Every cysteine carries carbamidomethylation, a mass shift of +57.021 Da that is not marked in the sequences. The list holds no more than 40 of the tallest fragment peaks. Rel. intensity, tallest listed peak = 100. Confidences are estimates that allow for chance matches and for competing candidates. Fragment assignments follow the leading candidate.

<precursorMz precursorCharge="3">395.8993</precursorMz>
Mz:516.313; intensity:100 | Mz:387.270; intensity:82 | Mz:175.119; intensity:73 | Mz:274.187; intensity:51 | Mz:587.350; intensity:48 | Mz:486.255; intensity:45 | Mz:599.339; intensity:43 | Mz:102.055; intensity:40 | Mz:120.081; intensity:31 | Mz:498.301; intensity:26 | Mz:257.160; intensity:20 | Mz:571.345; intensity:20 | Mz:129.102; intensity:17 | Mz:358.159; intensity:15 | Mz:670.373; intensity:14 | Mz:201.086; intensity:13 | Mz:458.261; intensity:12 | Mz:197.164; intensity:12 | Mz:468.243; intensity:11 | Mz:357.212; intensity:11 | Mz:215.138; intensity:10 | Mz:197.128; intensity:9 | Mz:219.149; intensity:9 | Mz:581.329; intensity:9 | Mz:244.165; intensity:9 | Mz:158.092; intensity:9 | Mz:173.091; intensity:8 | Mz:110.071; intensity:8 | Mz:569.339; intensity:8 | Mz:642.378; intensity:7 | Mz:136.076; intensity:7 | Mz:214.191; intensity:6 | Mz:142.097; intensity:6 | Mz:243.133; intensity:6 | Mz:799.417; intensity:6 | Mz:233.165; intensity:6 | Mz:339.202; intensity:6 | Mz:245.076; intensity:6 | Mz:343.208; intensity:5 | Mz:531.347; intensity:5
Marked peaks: 175.119 y1 +R; 274.187 y2 +V; 387.270 y3 +I; 516.313 y4 +E; 587.350 y5 +A; 357.212 b3 +KLD; 486.255 b4 +E; 599.339 b5 +L; 670.373 b6 +A; 799.417 b7 +E; 158.092 y1-NH3; 257.160 y2-NH3; 498.301 y4-H2O; 569.339 y5-H2O; 339.202 b3-H2O; 468.243 b4-H2O; 581.329 b5-H2O; 214.191 a2; 458.261 a4; 571.345 a5; 642.378 a6; 173.091 int AE-CO; 201.086 int AE; 215.138 int EL-CO; 243.133 int EL; 245.076 int DE; 358.159 int LDE; 102.055 Imm-E
Suggested sequence: KLDELAEIVR
P(correct): 0.99
Other contenders: none
Mods: none; Explained intensity: 85%; Cleavages seen: 7 of 9; From protein: Uncharacterized protein (AXG93_2265s1120, A0A176WDM4); Organism: Marchantia polymorpha

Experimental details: This one is from Marchantia polymorpha. Recorded for this sample: run type: fraction series; material: thallus with rhizoids; pooled conditions: Tak-1, Tak-2, Mpfer-1, Mpmri-1; extract: strong cation exchange fractionation; fraction: SCX fraction 8. Cleavage enzyme: trypsin. Note that the data were acquired on Q Exactive Plus with HCD fragmentation.